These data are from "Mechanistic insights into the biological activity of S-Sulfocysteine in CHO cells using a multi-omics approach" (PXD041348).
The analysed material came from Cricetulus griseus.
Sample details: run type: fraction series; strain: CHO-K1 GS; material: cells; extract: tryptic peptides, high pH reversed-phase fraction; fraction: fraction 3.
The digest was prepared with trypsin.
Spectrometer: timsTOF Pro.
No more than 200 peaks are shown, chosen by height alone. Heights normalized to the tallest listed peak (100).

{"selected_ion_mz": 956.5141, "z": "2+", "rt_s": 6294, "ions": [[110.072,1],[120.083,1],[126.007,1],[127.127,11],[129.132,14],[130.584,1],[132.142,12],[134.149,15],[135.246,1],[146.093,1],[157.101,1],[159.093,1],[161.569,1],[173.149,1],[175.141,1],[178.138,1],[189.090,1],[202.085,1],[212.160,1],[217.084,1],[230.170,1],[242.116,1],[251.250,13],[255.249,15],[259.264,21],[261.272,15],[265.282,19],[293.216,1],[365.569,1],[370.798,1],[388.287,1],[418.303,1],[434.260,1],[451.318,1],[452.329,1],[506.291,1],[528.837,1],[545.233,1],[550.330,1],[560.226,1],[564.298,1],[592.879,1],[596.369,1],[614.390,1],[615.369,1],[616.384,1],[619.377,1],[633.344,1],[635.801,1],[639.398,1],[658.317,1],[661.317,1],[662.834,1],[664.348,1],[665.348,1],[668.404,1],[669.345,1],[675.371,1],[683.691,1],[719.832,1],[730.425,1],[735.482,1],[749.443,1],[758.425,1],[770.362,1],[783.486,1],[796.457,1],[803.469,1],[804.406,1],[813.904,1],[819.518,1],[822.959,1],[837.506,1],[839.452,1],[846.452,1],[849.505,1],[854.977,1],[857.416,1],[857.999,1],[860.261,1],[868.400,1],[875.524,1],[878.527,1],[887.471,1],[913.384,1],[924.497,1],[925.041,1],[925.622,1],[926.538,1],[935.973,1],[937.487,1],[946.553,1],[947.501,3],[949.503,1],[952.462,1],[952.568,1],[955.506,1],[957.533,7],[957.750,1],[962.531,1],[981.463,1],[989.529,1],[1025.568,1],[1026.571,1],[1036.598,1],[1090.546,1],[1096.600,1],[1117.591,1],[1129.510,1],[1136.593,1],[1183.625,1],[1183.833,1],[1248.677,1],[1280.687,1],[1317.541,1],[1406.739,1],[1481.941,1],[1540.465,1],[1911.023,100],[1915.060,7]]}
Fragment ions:
451.318: y1 +K(+304.21)
614.390: y2 +Y
887.471: y5 +ASD
1248.677: y8 +LFT
1406.739: y10 +AS
506.291: b2 +(+304.21)-NS
664.348: b4 +AS
924.497: b6 +LF
1025.568: b7 +T
1096.600: b8 +A
1183.625: b9 +S
596.369: y2-H2O
1117.591: y7-H2O
947.501: precursor-H2O 2+
120.083: imm(F)
127.127: reporter ion
129.132: reporter ion
132.142: reporter ion
134.149: reporter ion
665.348: b4 isotope
1026.571: b7 isotope
Candidates:
1. (+304.21)-NSASLFTASDYK(+304.21) [60%]
Precursor neutral mass: 1911.014 Da